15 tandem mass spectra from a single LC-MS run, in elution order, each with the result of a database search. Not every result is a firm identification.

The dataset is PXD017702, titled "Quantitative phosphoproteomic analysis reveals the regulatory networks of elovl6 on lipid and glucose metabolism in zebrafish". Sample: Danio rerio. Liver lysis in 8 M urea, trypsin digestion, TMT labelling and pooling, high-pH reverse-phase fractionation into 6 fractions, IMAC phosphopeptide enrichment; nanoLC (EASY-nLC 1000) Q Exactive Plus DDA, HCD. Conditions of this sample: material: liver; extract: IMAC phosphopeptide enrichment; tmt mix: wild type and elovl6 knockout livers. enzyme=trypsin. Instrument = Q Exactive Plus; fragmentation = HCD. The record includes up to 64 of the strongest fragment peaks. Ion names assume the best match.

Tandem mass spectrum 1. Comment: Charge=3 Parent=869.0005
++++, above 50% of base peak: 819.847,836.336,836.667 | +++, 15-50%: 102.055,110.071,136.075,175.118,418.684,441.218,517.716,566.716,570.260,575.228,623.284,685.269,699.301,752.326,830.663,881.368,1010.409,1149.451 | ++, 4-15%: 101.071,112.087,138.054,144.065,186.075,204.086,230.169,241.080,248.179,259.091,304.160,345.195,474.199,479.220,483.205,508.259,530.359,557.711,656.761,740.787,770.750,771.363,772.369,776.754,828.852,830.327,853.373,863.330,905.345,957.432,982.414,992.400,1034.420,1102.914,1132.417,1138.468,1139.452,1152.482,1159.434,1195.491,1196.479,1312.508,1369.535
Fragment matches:
836.667	parent-H3PO4+++ M+1
836.336	parent-H3PO4+++
881.368	b5
1010.409	b6
102.055	imm(E)
136.075	imm(Y)
752.326	b4
623.284	b3
517.716	y8-H3PO4++
175.118	y1
1149.451	y9-H3PO4
685.269	y11-H3PO4++
699.301	y5
441.218	y3
110.071	imm(H)
418.684	y6++
570.260	y4
575.228	y9-H3PO4++
1369.535	y11-H3PO4
1034.420	y8-H3PO4
304.160	y2
1195.491	b8
1138.468	b7
656.761	y10-H3PO4++
230.169	intact tag
241.080	internal-EE-H2O
101.071	imm(Q)
345.195	b1
1312.508	y10-H3PO4
982.414	a6
474.199	y7-H2O++
992.400	b6-H2O
483.205	y7++
259.091	internal-EE
508.259	b2
853.373	a5
112.087	imm(R-NH3)
Proposed peptide: [+229.1629]-DYDEEEQGYDS[+79.9663]EHEEHER [99%]
Error: +1.2 ppm | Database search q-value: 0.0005 | From protein: Serine/arginine-rich splicing factor 11 (srsf11, Q803U8) | Position in protein: 402-419

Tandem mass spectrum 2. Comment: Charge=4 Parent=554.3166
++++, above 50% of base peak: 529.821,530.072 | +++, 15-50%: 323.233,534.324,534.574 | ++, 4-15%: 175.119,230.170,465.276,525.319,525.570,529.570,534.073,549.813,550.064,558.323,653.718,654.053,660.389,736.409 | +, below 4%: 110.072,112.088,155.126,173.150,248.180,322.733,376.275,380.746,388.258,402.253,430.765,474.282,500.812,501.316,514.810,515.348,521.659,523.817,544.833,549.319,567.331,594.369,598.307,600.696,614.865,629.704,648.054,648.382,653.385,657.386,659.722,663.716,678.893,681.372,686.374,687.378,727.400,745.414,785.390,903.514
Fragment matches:
529.821	parent-H3PO4++++
530.072	parent-H3PO4++++ M+1
323.233	y3++
549.813	parent-H2O++++
736.409	b10-H3PO4++
230.170	intact tag
175.119	y1
550.064	parent-NH3++++
465.276	b5-H3PO4++
558.323	b7-H3PO4++
594.369	y8++
402.253	b3++
514.810	b6-H3PO4++
614.865	b8-H3PO4++
657.386	y10-H3PO4++
430.765	b4++
598.307	b7-H2O++
544.833	y7++
112.088	imm(R-NH3)
501.316	y6++
785.390	b10++
380.746	y4++
515.348	y2-NH3
678.893	b9-H3PO4++
Proposed peptide: [+229.1629]-SK[+229.1629]EGS[+79.9663]VSIQDIK[+229.1629]R [98%]
Error: -0.7 ppm | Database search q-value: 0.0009 | From protein: non-specific serine/threonine protein kinase (slka, F1Q5H3) | Position in protein: 772-784

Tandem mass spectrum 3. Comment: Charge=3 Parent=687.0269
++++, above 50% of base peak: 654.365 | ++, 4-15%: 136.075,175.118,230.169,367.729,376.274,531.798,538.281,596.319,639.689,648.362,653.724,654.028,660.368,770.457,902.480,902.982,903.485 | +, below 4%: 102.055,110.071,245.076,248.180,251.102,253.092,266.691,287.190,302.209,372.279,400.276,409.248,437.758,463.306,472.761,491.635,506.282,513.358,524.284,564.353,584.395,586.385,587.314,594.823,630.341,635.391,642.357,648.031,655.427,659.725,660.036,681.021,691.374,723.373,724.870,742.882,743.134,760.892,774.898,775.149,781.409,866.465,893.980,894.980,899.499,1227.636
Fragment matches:
654.365	parent-H3PO4+++
230.169	intact tag
770.457	b6
596.319	y9-H3PO4++
367.729	y4++
175.118	y1
531.798	y8-H3PO4++
302.209	y3++
513.358	b3
584.395	b4
400.276	b2
899.499	b7
781.409	y13-H3PO4++
655.427	b5
102.055	imm(E)
372.279	a2
287.190	b1
724.870	y12-H3PO4++
1227.636	b11-H3PO4
409.248	y5-H3PO4++
266.691	y2++
681.021	parent-H2O+++
437.758	y6-H3PO4++
245.076	internal-DE
586.385	y3-NH3
Proposed peptide: [+229.1629]-GILAADESTGT[+79.9663]MAK[+229.1629]R [90%]
Error: +0.1 ppm | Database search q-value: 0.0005 | From protein: Fructose-bisphosphate aldolase B (aldob, Q8JH71) | Position in protein: 29-43

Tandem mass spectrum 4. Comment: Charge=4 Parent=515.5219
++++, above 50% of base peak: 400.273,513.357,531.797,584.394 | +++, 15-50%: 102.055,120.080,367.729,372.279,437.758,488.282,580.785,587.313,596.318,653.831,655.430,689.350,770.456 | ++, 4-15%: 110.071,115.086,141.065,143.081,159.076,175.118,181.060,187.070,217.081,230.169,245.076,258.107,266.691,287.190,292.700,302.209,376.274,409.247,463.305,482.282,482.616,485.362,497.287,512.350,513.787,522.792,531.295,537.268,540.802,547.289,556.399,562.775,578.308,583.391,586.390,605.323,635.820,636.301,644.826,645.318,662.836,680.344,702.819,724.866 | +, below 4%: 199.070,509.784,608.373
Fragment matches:
513.357	b3
584.394	b4
531.797	y8-H3PO4++
400.273	b2
488.282	y7-H3PO4++
653.831	y10-H3PO4++
596.318	y9-H3PO4++
437.758	y6-H3PO4++
770.456	b6
655.430	b5
367.729	y4++
580.785	y8++
372.279	a2
102.055	imm(E)
689.350	y11-H3PO4++
245.076	internal-DE
175.118	y1
187.070	internal-AD
217.081	internal-ES
230.169	intact tag
287.190	b1
302.209	y3++
409.247	y5-H3PO4++
485.362	a3
702.819	y10++
143.081	internal-AA
556.399	a4
537.268	y7++
141.065	internal-TG-H2O
258.107	internal-AAD
159.076	internal-TG
115.086	internal-AA-CO
636.301	y9-H2O++
724.866	y12-H3PO4++
266.691	y2++
586.390	y3-NH3
199.070	internal-ES-H2O
Proposed peptide: [+229.1629]-GILAADESTGT[+79.9663]MAK[+229.1629]R [98%]
Error: -0.1 ppm | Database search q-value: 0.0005 | From protein: Fructose-bisphosphate aldolase B (aldob, Q8JH71) | Position in protein: 29-43

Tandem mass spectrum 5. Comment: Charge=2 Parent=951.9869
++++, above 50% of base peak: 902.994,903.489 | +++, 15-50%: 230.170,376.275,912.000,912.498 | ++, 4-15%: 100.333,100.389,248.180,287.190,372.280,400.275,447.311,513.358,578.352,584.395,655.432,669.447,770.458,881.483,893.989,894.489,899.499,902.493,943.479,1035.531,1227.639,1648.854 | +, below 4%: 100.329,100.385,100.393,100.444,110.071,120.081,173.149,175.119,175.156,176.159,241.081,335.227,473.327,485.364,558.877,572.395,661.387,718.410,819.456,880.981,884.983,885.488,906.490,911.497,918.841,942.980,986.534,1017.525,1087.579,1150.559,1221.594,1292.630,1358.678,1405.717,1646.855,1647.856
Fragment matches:
903.489	parent-H3PO4++ M+1
902.994	parent-H3PO4++
230.170	intact tag
376.275	y1
770.458	b6
400.275	b2
513.358	b3
578.352	y3
584.395	b4
372.280	a2
899.499	b7
447.311	y2
1035.531	y8-H3PO4
1227.639	b11-H3PO4
287.190	b1
655.432	b5
881.483	b7-H2O
943.479	parent-NH3++
1221.594	y10-H3PO4
1292.630	y11-H3PO4
718.410	y5-H3PO4
1150.559	y9-H3PO4
942.980	parent-H2O++
906.490	y7-H3PO4
1405.717	y12-H3PO4
661.387	y4-H3PO4
986.534	b8
819.456	y6-H3PO4
485.364	a3
1358.678	b12-H3PO4
1087.579	b9
Proposed peptide: [+229.1629]-GILAADESTGT[+79.9663]MAK[+229.1629] [98%]
Error: +0.9 ppm | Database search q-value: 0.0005 | From protein: Fructose-bisphosphate aldolase B (aldob, Q8JH71) | Position in protein: 29-42

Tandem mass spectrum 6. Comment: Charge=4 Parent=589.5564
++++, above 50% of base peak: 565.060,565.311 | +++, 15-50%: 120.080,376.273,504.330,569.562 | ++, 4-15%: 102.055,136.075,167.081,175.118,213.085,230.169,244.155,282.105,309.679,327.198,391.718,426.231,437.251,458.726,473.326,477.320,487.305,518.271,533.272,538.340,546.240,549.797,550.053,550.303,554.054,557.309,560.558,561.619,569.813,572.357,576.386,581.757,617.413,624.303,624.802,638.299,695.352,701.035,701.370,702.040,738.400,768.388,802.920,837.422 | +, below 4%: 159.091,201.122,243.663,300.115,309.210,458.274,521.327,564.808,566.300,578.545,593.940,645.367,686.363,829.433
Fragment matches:
565.060	parent-H3PO4++++
565.311	parent-H3PO4++++ M+1
376.273	y1
477.320	y2
230.169	intact tag
391.718	b5-H3PO4++
102.055	imm(E)
802.920	y11++
738.400	y10++
327.198	b4-H3PO4++
576.386	y3
837.422	y12-H3PO4++
645.367	y8++
593.940	b12+++
159.091	imm(W)
Proposed peptide: [+229.1629]-RTPS[+79.9663]EADRWLEEVTK[+229.1629] [85%]; alternatively [+229.1629]-RT[+79.9663]PSEADRWLEEVTK[+229.1629] [10%]
These differ only in where the modification sits.
Error: -3.1 ppm | From protein: Numb (numb, Q1XD15) | Position in protein: 449-463

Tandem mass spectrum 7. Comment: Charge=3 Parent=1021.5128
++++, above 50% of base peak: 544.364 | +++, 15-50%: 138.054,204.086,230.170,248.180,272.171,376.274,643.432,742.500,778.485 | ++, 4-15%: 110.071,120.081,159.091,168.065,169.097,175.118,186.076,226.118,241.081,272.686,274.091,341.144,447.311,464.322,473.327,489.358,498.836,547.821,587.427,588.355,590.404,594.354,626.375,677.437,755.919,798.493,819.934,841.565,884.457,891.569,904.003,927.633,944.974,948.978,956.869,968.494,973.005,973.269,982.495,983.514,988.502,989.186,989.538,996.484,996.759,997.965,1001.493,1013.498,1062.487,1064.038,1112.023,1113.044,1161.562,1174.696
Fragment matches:
544.364	y3
230.170	intact tag
376.274	y1
643.432	y4
742.500	y5
1062.487	b14-H3PO4++
1112.023	b15-H3PO4++
841.565	y6
447.311	y2
1161.562	b16-H3PO4++
587.427	b1
997.965	b13-H3PO4++
498.836	b5-H3PO4++
547.821	b5++
272.686	y3++
Proposed peptide: [+229.1629]-K[+229.1629]LS[+79.9663]VQAS[+79.9663]DEEEEEEVVVPAK[+229.1629] [90%]
Error: +1.6 ppm | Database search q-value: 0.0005 | From protein: ATP-binding cassette sub-family F member 1 (abcf1, A0A8M9PN87) | Position in protein: 91-110

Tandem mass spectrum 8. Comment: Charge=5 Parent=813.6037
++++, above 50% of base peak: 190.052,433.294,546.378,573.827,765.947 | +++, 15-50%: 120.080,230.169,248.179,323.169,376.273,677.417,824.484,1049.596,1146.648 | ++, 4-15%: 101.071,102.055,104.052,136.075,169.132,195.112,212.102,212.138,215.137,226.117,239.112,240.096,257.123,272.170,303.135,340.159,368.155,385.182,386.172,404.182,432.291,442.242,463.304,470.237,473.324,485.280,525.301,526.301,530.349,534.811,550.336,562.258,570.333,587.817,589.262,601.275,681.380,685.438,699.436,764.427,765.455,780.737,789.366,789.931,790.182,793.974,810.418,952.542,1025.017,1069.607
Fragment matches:
433.294	y2
190.052	b1
573.827	y8++
546.378	y3
376.273	y1
120.080	imm(F)
230.169	intact tag
323.169	internal-PPQ
677.417	y4
824.484	y5
1049.596	y7
1146.648	y8
101.071	imm(Q)
589.262	b5
470.237	internal-PPQF
226.117	internal-PQ
257.123	internal-QQ
303.135	b2
404.182	b3
104.052	imm(M)
699.436	internal-PPK[+229.1629]F
385.182	internal-QQQ
212.102	internal-PN
195.112	internal-PP
525.301	y7++
601.275	internal-PPQFM
386.172	b3-H2O
340.159	internal-PNQ
215.137	internal-LT
952.542	y6
Proposed peptide: [+42.0106]-M[+15.9949]LTNANS[+79.9663]PPK[+229.1629]FPNQQQQQQQQNPPQFMLGK[+229.1629] [90%]
Error: -0.7 ppm | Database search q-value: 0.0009 | From protein: non-specific serine/threonine protein kinase (mapkapk2a, Q7T2F2) | Position in protein: 1-30

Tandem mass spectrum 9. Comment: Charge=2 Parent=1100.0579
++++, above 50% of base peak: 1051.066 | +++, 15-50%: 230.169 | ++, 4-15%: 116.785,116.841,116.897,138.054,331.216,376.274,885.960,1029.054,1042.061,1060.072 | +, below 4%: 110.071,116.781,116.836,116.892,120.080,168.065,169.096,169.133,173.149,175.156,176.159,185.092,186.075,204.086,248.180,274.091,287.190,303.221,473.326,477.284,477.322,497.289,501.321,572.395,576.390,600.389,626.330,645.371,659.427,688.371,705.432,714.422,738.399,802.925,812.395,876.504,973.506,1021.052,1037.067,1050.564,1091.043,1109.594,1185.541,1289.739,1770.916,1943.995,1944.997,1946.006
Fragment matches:
1051.066	parent-H3PO4++
230.169	intact tag
376.274	y1
885.960	y13-H3PO4++
331.216	b1
1289.739	y8
645.371	y8++
477.322	y2
738.399	y10++
576.390	y3
812.395	b6-H3PO4
705.432	y4
303.221	a1
1770.916	y13-H3PO4
497.289	b3-H3PO4
1091.043	parent-H2O++
802.925	y11++
626.330	b4-H3PO4
Proposed peptide: [+229.1629]-TPS[+79.9663]EADRWLEEVTK[+229.1629] [99%]
Error: -0.6 ppm | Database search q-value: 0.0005 | From protein: Numb (numb, Q1XD15) | Position in protein: 450-463

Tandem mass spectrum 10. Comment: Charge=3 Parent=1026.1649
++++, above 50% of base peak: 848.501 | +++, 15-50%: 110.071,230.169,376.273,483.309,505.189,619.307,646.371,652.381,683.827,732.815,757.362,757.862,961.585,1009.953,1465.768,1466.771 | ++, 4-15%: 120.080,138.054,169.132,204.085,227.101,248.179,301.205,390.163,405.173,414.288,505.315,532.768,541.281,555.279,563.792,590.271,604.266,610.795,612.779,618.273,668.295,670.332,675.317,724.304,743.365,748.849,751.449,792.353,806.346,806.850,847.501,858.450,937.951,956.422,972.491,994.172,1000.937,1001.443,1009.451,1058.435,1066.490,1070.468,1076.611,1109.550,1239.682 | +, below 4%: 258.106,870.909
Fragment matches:
848.501	y5
683.827	b10-H3PO4++
376.273	y1
652.381	y3
1466.771	y10 M+1
230.169	intact tag
1465.768	y10
757.862	b11-H3PO4++ M+1
110.071	imm(H)
483.309	b3-H3PO4
757.362	b11-H3PO4++
505.189	internal-PEYD
646.371	b4-H3PO4
732.815	b10++
619.307	b9-H3PO4++
961.585	y6
1009.953	b15-H3PO4++ M+1
858.450	b6-H3PO4
555.279	b8-H3PO4++
972.491	b7-H3PO4
1009.451	b15-H3PO4++
505.315	y2
414.288	b2
806.850	b11++ M+1
301.205	b1
1076.611	y7
227.101	internal-PE
668.295	b9++
806.346	b11++
604.266	b8++
1239.682	y8
1109.550	b8-H3PO4
120.080	imm(F)
751.449	y4
1058.435	b15++
1070.468	b7
405.173	internal-QEF
390.163	internal-PEY
724.304	b10-NH3++
956.422	b6
618.273	internal-PEYDI
258.106	internal-QE
Proposed peptide: [+229.1629]-ALS[+79.9663]YPDNHQEFPEYDIPVFEK[+229.1629] [99%]
Error: +1.8 ppm | From protein: Mitogen-activated protein kinase kinase kinase 2 (map3k2, E7F683) | Position in protein: 239-259

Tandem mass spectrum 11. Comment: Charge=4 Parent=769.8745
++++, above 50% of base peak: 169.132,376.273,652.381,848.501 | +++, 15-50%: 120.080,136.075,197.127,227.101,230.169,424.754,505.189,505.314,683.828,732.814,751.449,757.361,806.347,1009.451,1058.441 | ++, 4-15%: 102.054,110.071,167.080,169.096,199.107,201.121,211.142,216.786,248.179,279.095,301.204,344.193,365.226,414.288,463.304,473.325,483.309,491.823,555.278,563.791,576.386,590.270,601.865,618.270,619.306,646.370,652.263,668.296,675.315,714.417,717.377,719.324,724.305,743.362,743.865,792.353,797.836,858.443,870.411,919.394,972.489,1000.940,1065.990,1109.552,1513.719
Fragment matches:
652.381	y3
848.501	y5
169.132	internal-PV-CO
376.273	y1
505.189	internal-PEYD
424.754	y5++
197.127	internal-PV
505.314	y2
1009.451	b15-H3PO4++
757.361	b11-H3PO4++
120.080	imm(F)
806.347	b11++
230.169	intact tag
751.449	y4
136.075	imm(Y)
683.828	b10-H3PO4++
732.814	b10++
1058.441	b15++
227.101	internal-PE
483.309	b3-H3PO4
919.394	b13++
870.411	b13-H3PO4++
619.306	b9-H3PO4++
110.071	imm(H)
646.370	b4-H3PO4
668.296	b9++
1513.719	b11-H3PO4
414.288	b2
199.107	internal-PE-CO
797.836	b11-NH3++
555.278	b8-H3PO4++
279.095	internal-YD
1065.990	b16-H3PO4++
102.054	imm(E)
301.204	b1
858.443	b6-H3PO4
211.142	internal-IP
344.193	internal-PVF
618.270	internal-PEYDI
1109.552	b8-H3PO4
724.305	b10-NH3++
972.489	b7-H3PO4
Proposed peptide: [+229.1629]-ALS[+79.9663]YPDNHQEFPEYDIPVFEK[+229.1629] [99%]
Error: +0.5 ppm | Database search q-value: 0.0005 | From protein: Mitogen-activated protein kinase kinase kinase 2 (map3k2, E7F683) | Position in protein: 239-259

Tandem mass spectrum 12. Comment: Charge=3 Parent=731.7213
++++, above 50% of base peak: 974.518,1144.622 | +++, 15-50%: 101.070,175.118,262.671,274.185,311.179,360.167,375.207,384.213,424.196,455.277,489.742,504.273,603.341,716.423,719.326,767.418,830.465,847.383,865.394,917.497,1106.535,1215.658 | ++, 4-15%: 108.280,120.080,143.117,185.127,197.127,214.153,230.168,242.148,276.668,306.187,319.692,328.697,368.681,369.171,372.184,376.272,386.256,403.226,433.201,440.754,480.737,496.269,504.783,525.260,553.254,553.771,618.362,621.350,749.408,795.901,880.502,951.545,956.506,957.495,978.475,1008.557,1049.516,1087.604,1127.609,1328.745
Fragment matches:
974.518	y9
1144.622	y11
865.394	b6
847.383	b6-H2O
455.277	b3-H3PO4
1215.658	y12
274.185	y2
719.326	b5-H2O
603.341	y5
504.273	y4
917.497	y8
175.118	y1
1106.535	b9
767.418	b6-H3PO4
830.465	y7
101.070	imm(Q)
716.423	y6
1008.557	b9-H3PO4
553.254	b3
242.148	internal-QL
1087.604	y10
525.260	a3
1328.745	y13
1049.516	b8
230.168	intact tag
957.495	y9-NH3
880.502	b7-H3PO4
403.226	y3
951.545	b8-H3PO4
978.475	b7
386.256	b2
185.127	internal-LA
956.506	y9-H2O
214.153	internal-QL-CO
372.184	internal-LGSN
Proposed peptide: [+229.1629]-GVS[+79.9663]PSQLAGLGSNLVTEVR [99%]
Error: +0.7 ppm | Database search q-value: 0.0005 | From protein: HNF1 homeobox a (hnf1a, Q8UVH4) | Position in protein: 232-250

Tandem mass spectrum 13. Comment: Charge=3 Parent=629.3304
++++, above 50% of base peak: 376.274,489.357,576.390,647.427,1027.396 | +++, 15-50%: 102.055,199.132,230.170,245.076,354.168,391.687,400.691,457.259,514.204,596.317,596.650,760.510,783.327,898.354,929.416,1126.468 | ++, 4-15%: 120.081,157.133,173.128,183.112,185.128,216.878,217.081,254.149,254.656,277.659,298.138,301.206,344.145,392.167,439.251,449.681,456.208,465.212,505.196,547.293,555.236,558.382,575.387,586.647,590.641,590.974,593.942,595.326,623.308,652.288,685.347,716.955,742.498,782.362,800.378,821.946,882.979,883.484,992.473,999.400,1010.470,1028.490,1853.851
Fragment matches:
376.274	y1
576.390	y3
647.427	y4
1027.396	b7
489.357	y2
760.510	y5
783.327	b5
457.259	b3-H3PO4
245.076	internal-DE
1126.468	b8
898.354	b6
230.170	intact tag
102.055	imm(E)
929.416	b7-H3PO4
555.236	b3
800.378	b6-H3PO4
685.347	b5-H3PO4
999.400	a7
1028.490	b8-H3PO4
742.498	y5-H2O
157.133	internal-LA-CO
185.128	internal-LA
301.206	b1
652.288	b4
217.081	internal-DE-CO
558.382	y3-H2O
344.145	internal-DEV
Proposed peptide: [+229.1629]-ASS[+79.9663]PMDEVLASLK[+229.1629] [65%]; alternatively [+229.1629]-AS[+79.9663]SPMDEVLASLK[+229.1629] [35%]
These differ only in where the modification sits.
From protein: Junction-mediating and -regulatory protein (jmy, Q6NVC9) | Position in protein: 745-757

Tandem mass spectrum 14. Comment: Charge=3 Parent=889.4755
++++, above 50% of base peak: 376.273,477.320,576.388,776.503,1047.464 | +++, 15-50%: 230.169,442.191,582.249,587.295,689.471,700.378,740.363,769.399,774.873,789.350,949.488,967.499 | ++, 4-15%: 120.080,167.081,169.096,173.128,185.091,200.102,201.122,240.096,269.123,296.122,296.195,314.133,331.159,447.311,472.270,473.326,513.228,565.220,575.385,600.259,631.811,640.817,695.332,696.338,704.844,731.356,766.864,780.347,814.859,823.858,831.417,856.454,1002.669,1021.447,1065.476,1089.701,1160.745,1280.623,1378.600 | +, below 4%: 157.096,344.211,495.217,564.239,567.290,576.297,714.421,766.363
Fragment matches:
477.320	y2
576.388	y3
376.273	y1
1047.464	b7-H2O
776.503	y5
769.399	b5-H3PO4
442.191	internal-PSEQ
967.499	b7-H3PO4
689.471	y4
700.378	b4
587.295	b3
230.169	intact tag
513.228	internal-PSEQA
1065.476	b7
1089.701	y8
296.122	internal-PSE-H2O
314.133	internal-PSE
201.122	internal-SI
600.259	internal-PSEQAS
1378.600	b10
1280.623	b10-H3PO4
1002.669	y7
173.128	internal-SI-CO
185.091	internal-PS
472.270	b2
200.102	internal-QA
167.081	internal-PS-H2O
1160.745	y9
344.211	b1
157.096	internal-PS-CO
Proposed peptide: [+229.1629]-NQDLS[+79.9663]PTPSEQASILSLVTK[+229.1629] [99%]
Error: +2.5 ppm | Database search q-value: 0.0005 | From protein: Interleukin enhancer-binding factor 2 homolog (ilf2, Q6NZ06) | Position in protein: 61-80

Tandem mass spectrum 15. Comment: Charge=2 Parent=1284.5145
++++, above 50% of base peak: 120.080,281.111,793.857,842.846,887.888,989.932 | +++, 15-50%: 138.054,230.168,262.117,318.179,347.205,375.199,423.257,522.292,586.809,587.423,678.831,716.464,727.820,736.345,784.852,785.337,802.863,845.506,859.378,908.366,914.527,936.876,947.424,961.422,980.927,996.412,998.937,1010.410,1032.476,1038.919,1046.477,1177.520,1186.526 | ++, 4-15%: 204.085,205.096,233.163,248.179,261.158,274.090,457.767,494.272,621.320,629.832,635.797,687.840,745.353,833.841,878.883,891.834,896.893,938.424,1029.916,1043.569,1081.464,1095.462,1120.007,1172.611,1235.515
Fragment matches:
120.080	imm(F)
281.111	y2
842.846	b10-H3PO4++
1038.919	b14-H3PO4++
230.168	intact tag
587.423	b1
845.506	b3
936.876	b12-H3PO4++
785.337	b9-H3PO4++
914.527	b4-H3PO4
262.117	internal-GFG
716.464	b2
727.820	b8-H3PO4++
1010.410	b13-H3PO4++
318.179	internal-FGL
375.199	internal-GFGL
908.366	b11-H3PO4++
1043.569	b5-H3PO4
1095.462	b15-H3PO4++
1172.611	b6-H3PO4
1235.515	parent-H3PO4++
891.834	b10++
Proposed peptide: [+229.1629]-K[+229.1629]EES[+79.9663]EES[+79.9663]DDDMGFGLFD [99%]
Error: +1.5 ppm | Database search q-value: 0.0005